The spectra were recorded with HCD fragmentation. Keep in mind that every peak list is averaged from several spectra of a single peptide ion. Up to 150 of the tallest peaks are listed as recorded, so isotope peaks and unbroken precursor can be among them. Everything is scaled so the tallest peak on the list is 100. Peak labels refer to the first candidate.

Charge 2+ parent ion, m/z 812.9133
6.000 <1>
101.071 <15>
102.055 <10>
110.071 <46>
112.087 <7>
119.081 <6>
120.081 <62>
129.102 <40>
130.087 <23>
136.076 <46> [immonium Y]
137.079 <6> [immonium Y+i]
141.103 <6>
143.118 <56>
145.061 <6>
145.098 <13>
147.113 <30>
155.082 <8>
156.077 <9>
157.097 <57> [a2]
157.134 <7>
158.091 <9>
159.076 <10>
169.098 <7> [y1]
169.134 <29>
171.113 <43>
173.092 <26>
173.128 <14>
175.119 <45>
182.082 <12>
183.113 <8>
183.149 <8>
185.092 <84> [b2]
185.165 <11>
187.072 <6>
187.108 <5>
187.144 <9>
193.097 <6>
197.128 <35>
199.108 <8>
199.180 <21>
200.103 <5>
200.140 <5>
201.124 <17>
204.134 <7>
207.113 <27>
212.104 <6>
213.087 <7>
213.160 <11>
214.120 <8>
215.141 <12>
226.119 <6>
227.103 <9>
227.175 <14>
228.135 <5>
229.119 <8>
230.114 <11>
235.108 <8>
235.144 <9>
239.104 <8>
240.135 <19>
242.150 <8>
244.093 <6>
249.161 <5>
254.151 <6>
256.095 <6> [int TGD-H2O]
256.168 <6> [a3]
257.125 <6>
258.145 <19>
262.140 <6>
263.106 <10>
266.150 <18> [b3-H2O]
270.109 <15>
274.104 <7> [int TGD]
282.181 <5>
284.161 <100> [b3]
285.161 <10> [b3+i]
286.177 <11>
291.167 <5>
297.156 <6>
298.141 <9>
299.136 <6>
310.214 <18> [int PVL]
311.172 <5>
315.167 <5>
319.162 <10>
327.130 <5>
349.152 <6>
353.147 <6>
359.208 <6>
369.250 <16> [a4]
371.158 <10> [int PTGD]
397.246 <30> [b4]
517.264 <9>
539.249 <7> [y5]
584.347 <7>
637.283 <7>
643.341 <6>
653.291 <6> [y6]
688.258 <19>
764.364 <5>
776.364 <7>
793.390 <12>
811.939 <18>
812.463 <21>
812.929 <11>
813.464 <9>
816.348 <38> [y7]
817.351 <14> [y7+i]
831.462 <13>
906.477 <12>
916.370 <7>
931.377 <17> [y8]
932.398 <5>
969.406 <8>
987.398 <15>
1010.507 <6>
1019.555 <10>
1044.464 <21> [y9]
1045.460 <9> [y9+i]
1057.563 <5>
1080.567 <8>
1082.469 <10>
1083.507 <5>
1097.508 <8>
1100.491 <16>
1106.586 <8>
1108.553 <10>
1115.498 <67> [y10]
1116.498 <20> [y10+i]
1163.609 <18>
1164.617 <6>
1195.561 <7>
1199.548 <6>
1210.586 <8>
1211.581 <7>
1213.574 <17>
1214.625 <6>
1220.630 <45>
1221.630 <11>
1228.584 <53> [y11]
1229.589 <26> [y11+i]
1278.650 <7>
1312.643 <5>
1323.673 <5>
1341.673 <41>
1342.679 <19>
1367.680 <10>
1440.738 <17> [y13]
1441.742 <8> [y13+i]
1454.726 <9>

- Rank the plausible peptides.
  SPVLLALDYNPTGDK and a sodium ion in place of a proton (+21.982 Da), position not fixed by the fragments [0.99]